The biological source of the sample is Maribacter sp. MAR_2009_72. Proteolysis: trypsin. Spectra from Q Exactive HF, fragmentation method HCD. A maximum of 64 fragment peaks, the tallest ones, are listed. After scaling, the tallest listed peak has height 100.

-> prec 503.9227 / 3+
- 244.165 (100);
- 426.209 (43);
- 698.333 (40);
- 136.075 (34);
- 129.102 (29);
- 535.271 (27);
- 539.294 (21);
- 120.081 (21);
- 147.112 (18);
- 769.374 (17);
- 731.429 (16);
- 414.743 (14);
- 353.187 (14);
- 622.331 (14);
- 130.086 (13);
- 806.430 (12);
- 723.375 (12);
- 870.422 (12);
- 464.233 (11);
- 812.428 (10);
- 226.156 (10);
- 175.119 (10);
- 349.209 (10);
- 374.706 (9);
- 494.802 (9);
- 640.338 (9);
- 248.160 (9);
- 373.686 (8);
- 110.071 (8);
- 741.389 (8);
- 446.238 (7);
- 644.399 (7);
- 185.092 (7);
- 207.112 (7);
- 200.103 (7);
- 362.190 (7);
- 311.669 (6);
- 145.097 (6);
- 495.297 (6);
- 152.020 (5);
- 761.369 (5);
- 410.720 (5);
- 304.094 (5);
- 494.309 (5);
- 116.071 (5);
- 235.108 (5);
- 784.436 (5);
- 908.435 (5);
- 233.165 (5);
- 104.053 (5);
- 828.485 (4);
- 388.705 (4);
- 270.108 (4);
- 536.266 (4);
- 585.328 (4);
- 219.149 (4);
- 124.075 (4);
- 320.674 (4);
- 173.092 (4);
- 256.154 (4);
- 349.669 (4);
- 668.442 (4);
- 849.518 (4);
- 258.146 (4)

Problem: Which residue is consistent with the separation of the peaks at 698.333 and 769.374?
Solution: The gap is 71.041, which matches alanine (A), residue mass 71.037.

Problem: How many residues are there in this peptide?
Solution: 14 amino acid residues.

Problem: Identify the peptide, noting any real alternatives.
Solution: RPGDITTAYADTTK
P(correct): 99%
Also possible: none

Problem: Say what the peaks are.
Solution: 147.11 y1 | 248.16 y2 | 349.21 y3 | 464.23 y4 | 535.27 y5 | 698.33 y6 | 349.67 y6(2+) | 769.37 y7 | 870.42 y8 | 426.21 b4 | 539.29 b5 | 640.34 b6 | 320.67 b6(2+) | 741.39 b7 | 812.43 b8 | 129.10 y1-H2O | 130.09 y1-NH3 | 116.07 y2-NH3(2+) | 622.33 b6-H2O | 311.67 b6-H2O(2+) | 723.38 b7-H2O | 362.19 b7-H2O(2+) | 145.10 int TA-CO | 173.09 int TA | 207.11 int AY-CO | 235.11 int AY | 270.11 int PGD | 136.08 imm. Y

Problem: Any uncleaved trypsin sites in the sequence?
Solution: No missed cleavages.